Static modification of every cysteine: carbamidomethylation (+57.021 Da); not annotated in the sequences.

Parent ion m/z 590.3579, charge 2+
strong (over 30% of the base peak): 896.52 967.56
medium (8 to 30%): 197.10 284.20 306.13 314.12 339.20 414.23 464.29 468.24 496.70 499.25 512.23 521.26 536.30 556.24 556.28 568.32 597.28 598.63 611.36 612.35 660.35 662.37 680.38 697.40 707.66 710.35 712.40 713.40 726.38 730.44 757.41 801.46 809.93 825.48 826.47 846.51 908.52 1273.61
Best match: LVAALTFFLGK
Assignment confidence: very high, 99%
Precursor error: -4.3 ppm | Cleavages seen: 6 of 10 | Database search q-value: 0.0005 | From protein: Protein SDA1 homolog (Sdad1, Q80UZ2) | Residues: 214-224 | Taxon: Mus musculus | Residues whose order the peaks leave open: L1-V2, F8-K11
Marked peaks: b(3)+ = 284.20, y(4)+ = 464.29, y(5)+ = 611.36, y(6)+ = 712.40, y(7)+ = 825.48, y(8)+ = 896.52, y(9)+ = 967.56

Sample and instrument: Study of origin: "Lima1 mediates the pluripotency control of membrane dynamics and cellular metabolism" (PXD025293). Organism: Mus musculus. The peptides come from proteins digested with trypsin. MS used: timsTOF Pro. Fragments with a clear isotope pattern were recalculated as singly charged ions.